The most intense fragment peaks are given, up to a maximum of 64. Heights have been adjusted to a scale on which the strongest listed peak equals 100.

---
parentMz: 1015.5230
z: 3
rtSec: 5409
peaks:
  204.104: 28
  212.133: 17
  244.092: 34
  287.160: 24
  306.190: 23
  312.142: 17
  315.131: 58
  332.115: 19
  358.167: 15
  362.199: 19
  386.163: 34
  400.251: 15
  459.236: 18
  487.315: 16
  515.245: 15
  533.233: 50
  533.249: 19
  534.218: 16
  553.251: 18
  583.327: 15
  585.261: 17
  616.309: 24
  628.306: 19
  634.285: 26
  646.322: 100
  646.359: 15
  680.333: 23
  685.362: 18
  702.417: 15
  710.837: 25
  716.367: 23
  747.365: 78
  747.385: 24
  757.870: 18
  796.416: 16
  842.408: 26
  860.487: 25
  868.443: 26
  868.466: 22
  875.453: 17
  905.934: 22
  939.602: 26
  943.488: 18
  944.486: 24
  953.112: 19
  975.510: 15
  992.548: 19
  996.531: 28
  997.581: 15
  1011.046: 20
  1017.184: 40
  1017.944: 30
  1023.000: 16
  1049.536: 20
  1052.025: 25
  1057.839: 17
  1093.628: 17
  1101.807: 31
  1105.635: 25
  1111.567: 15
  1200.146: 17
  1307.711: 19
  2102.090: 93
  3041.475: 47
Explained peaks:
386.163,b4
400.251,y4-H2O
533.233,b5
628.306,b6-H2O
646.322,b6
747.365,b7
860.487,y8
943.488,b9
1200.146,y24²⁺
2102.090,y21
What it could be: {"EQAGFITPVPGGVGPMTVAMLMQNTVLSAK": "60%"}

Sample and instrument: Digestion: trypsin. Instrument | timsTOF Pro.